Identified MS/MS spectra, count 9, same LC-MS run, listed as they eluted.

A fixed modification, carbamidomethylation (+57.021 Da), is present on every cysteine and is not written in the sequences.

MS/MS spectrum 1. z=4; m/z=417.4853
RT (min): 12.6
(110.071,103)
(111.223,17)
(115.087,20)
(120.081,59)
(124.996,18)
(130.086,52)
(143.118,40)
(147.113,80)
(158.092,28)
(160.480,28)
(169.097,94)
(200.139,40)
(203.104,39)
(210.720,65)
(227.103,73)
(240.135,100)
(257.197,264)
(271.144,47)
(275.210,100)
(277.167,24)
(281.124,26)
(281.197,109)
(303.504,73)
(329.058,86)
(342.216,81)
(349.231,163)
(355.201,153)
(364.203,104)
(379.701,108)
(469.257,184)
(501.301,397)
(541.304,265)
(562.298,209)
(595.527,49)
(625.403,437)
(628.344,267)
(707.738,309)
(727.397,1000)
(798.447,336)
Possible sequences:
1. AKLAAGLM(+15.99)PAPEPEKK, 90%
Error: -0.2 ppm; Organism: Chlamydomonas reinhardtii; Observed mass: 1665.912 Da
Fragment annotation:
| m/z | ion |
|---|---|
| 130.086 | y1-NH3 |
| 147.113 | y1 |
| 169.097 | int PA |
| 200.139 | b2 |
| 227.103 | int PE |
| 257.197 | y2-H2O |
| 275.210 | y2 |
| 355.201 | y6-H2O 2+ |
| 364.203 | y6 2+ |
| 501.301 | y4 |
| 625.403 | b7 |
| 727.397 | y6 |

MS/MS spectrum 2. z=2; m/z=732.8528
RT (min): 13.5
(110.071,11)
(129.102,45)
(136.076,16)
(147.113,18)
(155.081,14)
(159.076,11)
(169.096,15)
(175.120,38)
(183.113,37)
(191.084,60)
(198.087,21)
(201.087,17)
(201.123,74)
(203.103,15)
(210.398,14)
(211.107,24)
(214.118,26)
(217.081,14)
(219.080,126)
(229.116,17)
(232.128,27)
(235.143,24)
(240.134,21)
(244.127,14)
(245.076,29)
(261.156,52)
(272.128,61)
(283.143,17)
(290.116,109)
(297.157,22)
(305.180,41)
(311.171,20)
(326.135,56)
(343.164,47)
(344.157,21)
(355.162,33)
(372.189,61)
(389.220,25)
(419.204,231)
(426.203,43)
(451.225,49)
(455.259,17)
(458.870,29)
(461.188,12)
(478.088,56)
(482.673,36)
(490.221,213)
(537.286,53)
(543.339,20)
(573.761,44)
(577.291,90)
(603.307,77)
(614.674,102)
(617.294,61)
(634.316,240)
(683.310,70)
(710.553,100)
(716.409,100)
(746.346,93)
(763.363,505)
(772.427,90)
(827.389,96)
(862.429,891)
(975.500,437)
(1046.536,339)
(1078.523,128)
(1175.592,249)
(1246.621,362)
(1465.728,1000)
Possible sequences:
1. M(+15.99)AAEAIVEGSANGTK, 99%
Error: -1.1 ppm; Organism: Chlamydomonas reinhardtii; Observed mass: 1463.691 Da
Fragment annotation:
| m/z | ion |
|---|---|
| 129.102 | y1-H2O |
| 147.113 | y1 |
| 155.081 | b2-CH4SO |
| 159.076 | int SA |
| 191.084 | a2 |
| 201.087 | int AE |
| 201.123 | int VE-CO |
| 211.107 | int VE-H2O |
| 219.080 | b2 |
| 229.116 | int VE |
| 290.116 | b3 |
| 305.180 | y3 |
| 344.157 | int ANGT |
| 355.162 | b4-CH4SO |
| 577.291 | y6 |
| 617.294 | y7-NH3 |
| 634.316 | y7 |
| 746.346 | y8-NH3 |
| 763.363 | y8 |
| 862.429 | y9 |
| 975.500 | y10 |
| 1046.536 | y11 |
| 1175.592 | y12 |
| 1246.621 | y13 |

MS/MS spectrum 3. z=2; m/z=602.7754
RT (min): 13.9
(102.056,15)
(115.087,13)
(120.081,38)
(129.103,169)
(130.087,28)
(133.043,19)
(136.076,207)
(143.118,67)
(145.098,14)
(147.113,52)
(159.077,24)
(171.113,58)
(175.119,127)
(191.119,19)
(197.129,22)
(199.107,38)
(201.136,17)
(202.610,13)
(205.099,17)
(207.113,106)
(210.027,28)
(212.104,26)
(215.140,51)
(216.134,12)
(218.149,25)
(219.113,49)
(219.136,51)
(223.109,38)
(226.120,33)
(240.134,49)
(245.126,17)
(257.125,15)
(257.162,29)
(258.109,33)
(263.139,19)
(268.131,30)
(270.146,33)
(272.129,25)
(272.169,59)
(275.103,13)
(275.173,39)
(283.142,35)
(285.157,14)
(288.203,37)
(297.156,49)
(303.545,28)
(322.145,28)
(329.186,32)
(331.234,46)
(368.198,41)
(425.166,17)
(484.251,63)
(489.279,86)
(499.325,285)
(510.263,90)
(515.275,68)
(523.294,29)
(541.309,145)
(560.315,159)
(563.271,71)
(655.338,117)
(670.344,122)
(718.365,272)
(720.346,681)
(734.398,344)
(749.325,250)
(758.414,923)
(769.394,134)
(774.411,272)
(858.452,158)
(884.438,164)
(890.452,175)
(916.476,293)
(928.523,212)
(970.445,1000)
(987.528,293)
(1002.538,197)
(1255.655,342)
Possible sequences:
1. YASYCANISR, 99%
Error: +1.7 ppm; Organism: Chlamydomonas reinhardtii; Observed mass: 1203.536 Da
Fragment annotation:
| m/z | ion |
|---|---|
| 133.043 | imm. C(cam) |
| 136.076 | imm. Y |
| 175.119 | y1 |
| 207.113 | a2 |
| 245.126 | y2-NH3 |
| 489.279 | y4 |
| 560.315 | y5 |
| 720.346 | y6 |
| 970.445 | y8 |

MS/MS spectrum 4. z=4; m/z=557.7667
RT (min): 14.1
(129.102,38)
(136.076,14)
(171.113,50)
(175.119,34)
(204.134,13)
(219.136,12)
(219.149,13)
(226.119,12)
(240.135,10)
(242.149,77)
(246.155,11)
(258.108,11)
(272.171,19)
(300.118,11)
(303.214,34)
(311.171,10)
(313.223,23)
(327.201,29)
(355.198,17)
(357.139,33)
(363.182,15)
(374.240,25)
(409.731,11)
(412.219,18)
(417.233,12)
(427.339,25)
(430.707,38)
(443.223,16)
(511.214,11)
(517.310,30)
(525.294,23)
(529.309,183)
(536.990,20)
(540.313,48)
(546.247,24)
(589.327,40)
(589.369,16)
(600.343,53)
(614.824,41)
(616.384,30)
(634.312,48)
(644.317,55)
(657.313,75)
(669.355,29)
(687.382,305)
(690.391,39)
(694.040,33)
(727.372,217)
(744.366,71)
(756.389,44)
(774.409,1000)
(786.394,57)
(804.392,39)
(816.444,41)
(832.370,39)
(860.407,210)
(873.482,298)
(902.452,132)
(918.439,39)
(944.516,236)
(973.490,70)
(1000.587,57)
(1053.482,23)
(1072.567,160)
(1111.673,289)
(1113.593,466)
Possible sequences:
1. SM(+15.99)CNATPQHIVLPESEDKR, 90%
Error: +0.7 ppm; Organism: Chlamydomonas reinhardtii; Observed mass: 2227.038 Da
Fragment annotation:
| m/z | ion |
|---|---|
| 175.119 | y1 |
| 303.214 | y2 |
| 430.707 | y7 2+ |
| 634.312 | y5 |
| 774.409 | y13 2+ |
| 860.407 | y7 |
| 973.490 | y8 |
| 1072.567 | y9 |
Likely also present: VAAVSSAPLSGR (2+, m/z 557.81): b2 171.113, b3 242.149, y5 529.309, y6 600.343, y10 944.516

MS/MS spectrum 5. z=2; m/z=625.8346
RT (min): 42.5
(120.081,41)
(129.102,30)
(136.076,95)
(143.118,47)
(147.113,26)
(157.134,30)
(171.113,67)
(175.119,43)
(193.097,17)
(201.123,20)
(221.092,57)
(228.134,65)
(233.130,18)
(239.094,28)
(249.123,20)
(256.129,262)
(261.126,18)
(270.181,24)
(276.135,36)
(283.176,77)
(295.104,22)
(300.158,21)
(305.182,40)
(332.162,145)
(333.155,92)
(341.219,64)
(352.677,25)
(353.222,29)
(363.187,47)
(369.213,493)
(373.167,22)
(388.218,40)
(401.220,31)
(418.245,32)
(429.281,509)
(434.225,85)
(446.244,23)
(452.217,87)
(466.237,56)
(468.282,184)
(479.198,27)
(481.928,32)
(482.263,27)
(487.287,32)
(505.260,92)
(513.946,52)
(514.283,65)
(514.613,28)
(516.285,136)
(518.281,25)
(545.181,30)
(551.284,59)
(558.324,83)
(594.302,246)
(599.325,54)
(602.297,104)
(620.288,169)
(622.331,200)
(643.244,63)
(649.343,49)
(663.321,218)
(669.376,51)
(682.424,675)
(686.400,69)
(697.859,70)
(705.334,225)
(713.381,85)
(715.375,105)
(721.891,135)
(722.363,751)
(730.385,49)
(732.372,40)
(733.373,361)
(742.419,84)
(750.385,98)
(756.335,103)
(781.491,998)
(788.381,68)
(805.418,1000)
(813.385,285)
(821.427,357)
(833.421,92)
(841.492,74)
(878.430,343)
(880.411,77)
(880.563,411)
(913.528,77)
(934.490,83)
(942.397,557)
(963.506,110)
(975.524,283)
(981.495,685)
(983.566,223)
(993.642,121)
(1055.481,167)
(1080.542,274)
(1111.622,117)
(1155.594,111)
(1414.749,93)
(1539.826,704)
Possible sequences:
1. AVVTFLDAASEK, 99%
Error: -0.6 ppm; Organism: Chlamydomonas reinhardtii; Observed mass: 1249.655 Da
Fragment annotation:
| m/z | ion |
|---|---|
| 120.081 | imm. F |
| 129.102 | y1-H2O |
| 143.118 | a2 |
| 147.113 | y1 |
| 171.113 | b2 |
| 270.181 | b3 |
| 353.222 | b4-H2O |
| 363.187 | y3 |
| 434.225 | y4 |
| 505.260 | y5 |
| 620.288 | y6 |
| 733.373 | y7 |
| 981.495 | y9 |
Likely also present: ADM(+15.99)HTALGELVQQYQR (3+, m/z 625.97): y1 175.119, y3 466.237, y4 594.302, y5 722.363, b7 756.335, y6 821.427, b9 942.397, b10 1055.481

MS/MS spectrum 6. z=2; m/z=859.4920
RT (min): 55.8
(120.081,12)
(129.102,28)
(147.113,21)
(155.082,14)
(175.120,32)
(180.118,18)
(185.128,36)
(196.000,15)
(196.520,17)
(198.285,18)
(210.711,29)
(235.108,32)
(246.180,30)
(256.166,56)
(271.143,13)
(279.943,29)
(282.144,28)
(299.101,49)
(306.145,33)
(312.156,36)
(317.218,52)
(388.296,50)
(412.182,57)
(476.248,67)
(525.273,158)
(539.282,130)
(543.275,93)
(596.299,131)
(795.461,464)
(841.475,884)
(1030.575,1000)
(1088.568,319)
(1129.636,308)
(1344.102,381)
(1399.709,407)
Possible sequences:
1. ALAYAVVPDTITDKLK, 90%
Error: +1.9 ppm; Organism: Chlamydomonas reinhardtii; Observed mass: 1716.969 Da
Fragment annotation:
| m/z | ion |
|---|---|
| 129.102 | y1-H2O |
| 147.113 | y1 |
| 185.128 | b2 |
| 256.166 | b3 |
| 306.145 | int AYA |
| 312.156 | int VPD |
| 388.296 | y3 |
| 1030.575 | y9 |
| 1129.636 | y10 |

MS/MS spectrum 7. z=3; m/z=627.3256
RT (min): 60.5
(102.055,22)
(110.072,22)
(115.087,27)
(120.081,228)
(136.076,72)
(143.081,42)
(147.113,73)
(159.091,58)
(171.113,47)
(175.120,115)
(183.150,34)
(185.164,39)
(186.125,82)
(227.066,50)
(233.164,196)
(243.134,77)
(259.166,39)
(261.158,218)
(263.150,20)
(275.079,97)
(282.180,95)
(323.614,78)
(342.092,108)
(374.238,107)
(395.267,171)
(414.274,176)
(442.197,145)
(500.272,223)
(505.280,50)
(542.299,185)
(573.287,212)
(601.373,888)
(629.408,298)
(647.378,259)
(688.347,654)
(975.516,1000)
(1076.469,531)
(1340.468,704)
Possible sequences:
1. FLLENCKPDLEFINK, 90%
Error: -0.0 ppm; Organism: Chlamydomonas reinhardtii; Observed mass: 1878.955 Da
Fragment annotation:
| m/z | ion |
|---|---|
| 102.055 | imm. E |
| 120.081 | imm. F |
| 147.113 | y1 |
| 233.164 | a2 |
| 261.158 | b2 |
| 374.238 | b3 |
| 975.516 | y8 |

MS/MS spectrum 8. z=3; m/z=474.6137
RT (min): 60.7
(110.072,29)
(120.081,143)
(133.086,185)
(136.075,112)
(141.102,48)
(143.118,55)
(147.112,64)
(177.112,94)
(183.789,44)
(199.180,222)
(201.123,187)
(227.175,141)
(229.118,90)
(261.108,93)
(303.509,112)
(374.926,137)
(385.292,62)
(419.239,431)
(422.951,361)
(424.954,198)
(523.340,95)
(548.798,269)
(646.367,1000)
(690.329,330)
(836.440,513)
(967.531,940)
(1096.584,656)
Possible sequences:
1. LLVEAGLGHLPFR, 90%
Error: +0.1 ppm; Organism: Chlamydomonas reinhardtii; Observed mass: 1420.819 Da
Fragment annotation:
| m/z | ion |
|---|---|
| 110.072 | imm. H |
| 120.081 | imm. F |
| 199.180 | a2 |
| 201.123 | int VE-CO |
| 227.175 | b2 |
| 229.118 | int VE |
| 419.239 | y3 |
| 548.798 | y10 2+ |
| 1096.584 | y10 |

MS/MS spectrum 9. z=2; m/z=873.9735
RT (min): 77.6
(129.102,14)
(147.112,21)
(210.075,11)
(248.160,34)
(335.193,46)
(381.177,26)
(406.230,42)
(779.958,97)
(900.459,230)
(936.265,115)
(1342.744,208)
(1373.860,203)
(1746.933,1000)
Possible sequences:
1. (-17.03)-QVGTLRFDLNTLASTK, 90%
Error: +0.7 ppm; Organism: Chlamydomonas reinhardtii; Observed mass: 1745.932 Da
Fragment annotation:
| m/z | ion |
|---|---|
| 129.102 | y1-H2O |
| 147.112 | y1 |
| 248.160 | y2 |
| 335.193 | y3 |
| 406.230 | y4 |
| 900.459 | b8 |
| 1746.933 | precursor |

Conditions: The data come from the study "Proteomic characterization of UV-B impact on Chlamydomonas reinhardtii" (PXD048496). The sample analysed here came from Chlamydomonas reinhardtii. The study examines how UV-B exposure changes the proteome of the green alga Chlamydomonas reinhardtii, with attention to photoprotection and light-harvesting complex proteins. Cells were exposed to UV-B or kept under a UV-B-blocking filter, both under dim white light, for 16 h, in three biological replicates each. The sample: material: cells, membrane-enriched pellet; treatment: UV-B; time: 16 h; medium: High Salt Medium. Proteolysis was carried out with trypsin. Measured on Q Exactive HF.